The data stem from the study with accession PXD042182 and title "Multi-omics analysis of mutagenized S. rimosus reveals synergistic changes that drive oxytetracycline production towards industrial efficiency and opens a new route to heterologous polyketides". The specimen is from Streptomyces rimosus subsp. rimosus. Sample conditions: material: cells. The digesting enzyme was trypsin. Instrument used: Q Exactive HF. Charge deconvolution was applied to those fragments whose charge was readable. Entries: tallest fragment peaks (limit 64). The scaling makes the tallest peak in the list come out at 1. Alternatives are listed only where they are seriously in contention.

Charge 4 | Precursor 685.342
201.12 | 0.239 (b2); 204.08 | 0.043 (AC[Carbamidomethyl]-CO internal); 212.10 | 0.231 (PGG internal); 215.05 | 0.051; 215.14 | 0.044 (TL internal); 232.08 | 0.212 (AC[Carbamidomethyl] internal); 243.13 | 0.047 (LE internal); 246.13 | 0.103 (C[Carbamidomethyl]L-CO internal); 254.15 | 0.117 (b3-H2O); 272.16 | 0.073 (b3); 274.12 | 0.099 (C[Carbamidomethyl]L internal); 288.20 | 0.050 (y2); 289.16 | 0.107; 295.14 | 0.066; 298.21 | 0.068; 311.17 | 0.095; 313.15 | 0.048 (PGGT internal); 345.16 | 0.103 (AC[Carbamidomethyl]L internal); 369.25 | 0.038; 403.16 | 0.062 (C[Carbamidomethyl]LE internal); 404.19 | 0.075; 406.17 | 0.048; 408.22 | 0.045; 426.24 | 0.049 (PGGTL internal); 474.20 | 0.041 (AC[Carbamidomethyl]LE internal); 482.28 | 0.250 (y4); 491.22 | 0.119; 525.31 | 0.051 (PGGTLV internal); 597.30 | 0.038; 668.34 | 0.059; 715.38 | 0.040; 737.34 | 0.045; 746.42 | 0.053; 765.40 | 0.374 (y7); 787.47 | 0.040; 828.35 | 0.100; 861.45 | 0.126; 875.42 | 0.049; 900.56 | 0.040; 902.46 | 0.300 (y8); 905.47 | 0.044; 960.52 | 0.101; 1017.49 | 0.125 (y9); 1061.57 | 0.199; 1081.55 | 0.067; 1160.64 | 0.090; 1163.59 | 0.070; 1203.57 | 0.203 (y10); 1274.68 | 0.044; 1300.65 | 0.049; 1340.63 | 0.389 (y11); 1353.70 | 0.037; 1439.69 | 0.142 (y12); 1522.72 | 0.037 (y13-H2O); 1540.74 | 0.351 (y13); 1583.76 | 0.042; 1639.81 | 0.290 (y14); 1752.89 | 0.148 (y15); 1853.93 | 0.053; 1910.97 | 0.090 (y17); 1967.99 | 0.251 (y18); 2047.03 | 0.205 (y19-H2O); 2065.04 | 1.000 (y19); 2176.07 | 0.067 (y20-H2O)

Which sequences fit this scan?
TVAC[Carbamidomethyl]LEPGGTLVTVHWDHPADGHLR - 0.99